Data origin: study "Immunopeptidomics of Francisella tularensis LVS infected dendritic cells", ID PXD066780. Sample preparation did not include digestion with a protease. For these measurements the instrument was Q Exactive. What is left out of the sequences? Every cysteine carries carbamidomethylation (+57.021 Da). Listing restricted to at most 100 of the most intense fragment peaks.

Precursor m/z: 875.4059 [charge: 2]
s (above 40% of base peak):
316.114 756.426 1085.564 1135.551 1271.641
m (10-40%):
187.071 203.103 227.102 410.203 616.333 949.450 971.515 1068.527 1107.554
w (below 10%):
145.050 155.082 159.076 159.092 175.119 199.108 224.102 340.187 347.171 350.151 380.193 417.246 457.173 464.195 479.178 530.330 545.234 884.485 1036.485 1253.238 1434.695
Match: DAEYWNSQPEILER (99%)
Modified residues: none
Precursor mass error: -1.9 ppm
Precursor neutral mass: 1748.797 Da
Ions assigned: 159.08 -> a(2) | 159.09 -> imm W | 175.12 -> y(1) | 187.07 -> b(2) | 199.11 -> internal PE-CO | 227.10 -> internal PE | 316.11 -> b(3) | 340.19 -> internal PEI | 350.15 -> internal YW | 417.25 -> y(3) | 464.20 -> internal YWN | 479.18 -> b(4) | 530.33 -> y(4) | 756.43 -> y(6) | 884.49 -> y(7) | 971.52 -> y(8) | 1068.53 -> y(9)-NH3 | 1085.56 -> y(9) | 1271.64 -> y(10) | 1434.70 -> y(11)